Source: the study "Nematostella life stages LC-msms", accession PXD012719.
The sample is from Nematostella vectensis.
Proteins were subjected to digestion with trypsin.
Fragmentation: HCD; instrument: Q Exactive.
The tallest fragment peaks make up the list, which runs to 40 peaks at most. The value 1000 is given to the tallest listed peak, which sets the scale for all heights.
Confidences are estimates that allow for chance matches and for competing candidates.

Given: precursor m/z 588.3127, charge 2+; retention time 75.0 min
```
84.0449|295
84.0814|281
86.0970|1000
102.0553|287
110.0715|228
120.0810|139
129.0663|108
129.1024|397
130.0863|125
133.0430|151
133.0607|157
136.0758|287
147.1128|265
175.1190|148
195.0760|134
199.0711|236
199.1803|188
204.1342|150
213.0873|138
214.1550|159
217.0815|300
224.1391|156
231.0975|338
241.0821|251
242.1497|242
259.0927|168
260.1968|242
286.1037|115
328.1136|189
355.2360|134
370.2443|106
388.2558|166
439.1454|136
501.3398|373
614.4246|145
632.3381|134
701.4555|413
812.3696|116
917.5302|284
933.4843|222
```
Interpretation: EESESILQLK (confident)
PTMs: none
Calculated monoisotopic mass: 1174.6081 Da
Precursor error: +2.3 ppm
Explained intensity: 70%
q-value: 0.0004
Residues the ladder does not order: S3-E4
Fragment assignments:
84.0449	E-H2O immonium
84.0814	K-NH3 immonium
86.0970	L/I immonium
102.0553	a1
129.1024	y1-H2O
130.0863	y1-NH3
147.1128	y1
199.0711	internal ES-H2O
214.1550	internal LQ-CO
217.0815	internal ES
231.0975	a2
241.0821	b2-H2O
242.1497	internal LQ
259.0927	b2
260.1968	y2
328.1136	b3-H2O
355.2360	internal ILQ
370.2443	y3-H2O
388.2558	y3
501.3398	y4
614.4246	y5
701.4555	y6
917.5302	y8